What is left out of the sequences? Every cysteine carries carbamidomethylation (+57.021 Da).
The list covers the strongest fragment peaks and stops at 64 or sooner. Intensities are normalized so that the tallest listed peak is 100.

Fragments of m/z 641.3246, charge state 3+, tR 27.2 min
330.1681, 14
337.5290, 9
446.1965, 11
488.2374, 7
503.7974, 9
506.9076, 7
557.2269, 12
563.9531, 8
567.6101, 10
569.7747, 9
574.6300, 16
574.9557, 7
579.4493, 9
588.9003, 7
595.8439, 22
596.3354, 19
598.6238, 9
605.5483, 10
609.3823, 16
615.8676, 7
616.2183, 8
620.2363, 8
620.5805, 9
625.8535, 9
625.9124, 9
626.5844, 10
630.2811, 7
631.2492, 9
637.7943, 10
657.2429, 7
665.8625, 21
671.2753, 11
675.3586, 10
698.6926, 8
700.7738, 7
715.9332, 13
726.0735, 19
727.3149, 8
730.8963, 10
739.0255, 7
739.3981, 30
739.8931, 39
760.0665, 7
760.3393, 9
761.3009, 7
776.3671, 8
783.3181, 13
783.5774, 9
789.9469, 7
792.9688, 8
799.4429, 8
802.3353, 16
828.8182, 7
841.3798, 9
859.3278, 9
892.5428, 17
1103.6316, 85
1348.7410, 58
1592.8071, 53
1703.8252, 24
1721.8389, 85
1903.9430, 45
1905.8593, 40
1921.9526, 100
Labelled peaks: y5 = 609.3823; y8 +PSV = 892.5428; y9²⁺ +N = 503.7974; y10 +P = 1103.6316; y11²⁺ +S = 595.8439; y13 +GT = 1348.7410; y14²⁺ +E = 739.3981; y15 +D = 1592.8071; y16 +E = 1721.8389; b3 +SLE = 330.1681; b6 +DEG = 631.2492; y13-H2O²⁺ = 665.8625; y14-NH3²⁺ = 730.8963; y16-H2O = 1703.8252; y14²⁺ M+1 = 739.8931
Candidates: {"SLEDEGTSPNPSVHLALR": "99%"}
Calculated mass: 1920.9541 Da; Share of listed intensity explained: 44%; Order not fixed by the main ion series: S1-L2, P11-V13, H14-R18

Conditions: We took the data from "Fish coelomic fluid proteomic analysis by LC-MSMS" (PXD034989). The sample: organism: Oncorhynchus mykiss. Cleavage enzyme: trypsin. Mass spectrometer used: timsTOF Pro.